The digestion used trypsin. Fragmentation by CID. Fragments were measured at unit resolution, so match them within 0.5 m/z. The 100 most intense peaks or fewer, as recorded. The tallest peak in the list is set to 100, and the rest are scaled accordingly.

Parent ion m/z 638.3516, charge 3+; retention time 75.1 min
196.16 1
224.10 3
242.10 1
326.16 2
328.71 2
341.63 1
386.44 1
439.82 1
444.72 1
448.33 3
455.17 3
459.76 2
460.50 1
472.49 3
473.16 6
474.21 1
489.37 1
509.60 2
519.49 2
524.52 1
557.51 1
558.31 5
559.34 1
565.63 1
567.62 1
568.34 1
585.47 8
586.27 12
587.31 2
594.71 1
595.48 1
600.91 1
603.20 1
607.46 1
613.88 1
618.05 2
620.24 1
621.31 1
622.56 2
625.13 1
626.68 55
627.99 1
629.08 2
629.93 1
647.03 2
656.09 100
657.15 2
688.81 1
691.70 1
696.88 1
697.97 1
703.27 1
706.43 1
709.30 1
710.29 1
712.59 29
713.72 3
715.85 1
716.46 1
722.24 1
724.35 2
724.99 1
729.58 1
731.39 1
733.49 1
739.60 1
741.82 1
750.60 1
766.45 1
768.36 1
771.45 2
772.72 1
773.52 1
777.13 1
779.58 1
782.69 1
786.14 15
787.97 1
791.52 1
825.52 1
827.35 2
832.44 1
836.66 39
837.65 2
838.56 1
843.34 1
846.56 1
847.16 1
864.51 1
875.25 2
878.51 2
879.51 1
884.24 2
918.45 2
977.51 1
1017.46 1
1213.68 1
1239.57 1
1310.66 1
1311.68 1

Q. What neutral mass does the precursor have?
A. Multiplying (m/z − 1.00728) by 3 gives a neutral mass of 1912.033 Da.

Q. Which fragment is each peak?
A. 448.33 y4, 328.71 y6^2, 918.45 y8, 459.76 y8^2, 509.60 y9^2, 656.09 y12^2, 712.59 y13^2, 786.14 y14^2, 836.66 y15^2, 558.31 y15^3, 827.35 y15-18^2, 224.10 b2-18, 473.16 b4-17, 585.47 b5-18, 586.27 b5-17, 878.51 b8-18, 724.35 b13-18^2, 474.21 b4-17+i, 587.31 b5-17+i, 879.51 b8-18+i

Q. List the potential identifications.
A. QLTFLPPVVFDHAPFGK
Confidence: near certain, 99%

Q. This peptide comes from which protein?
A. Neutral ceramidase (A0A8W8L6W7), residues 561 to 577 (other genes whose proteins hold it: 2).

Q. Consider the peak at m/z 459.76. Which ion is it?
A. It is y8^2 at m/z 459.76: the last 8 residues (FDHAPFGK), charge 2+.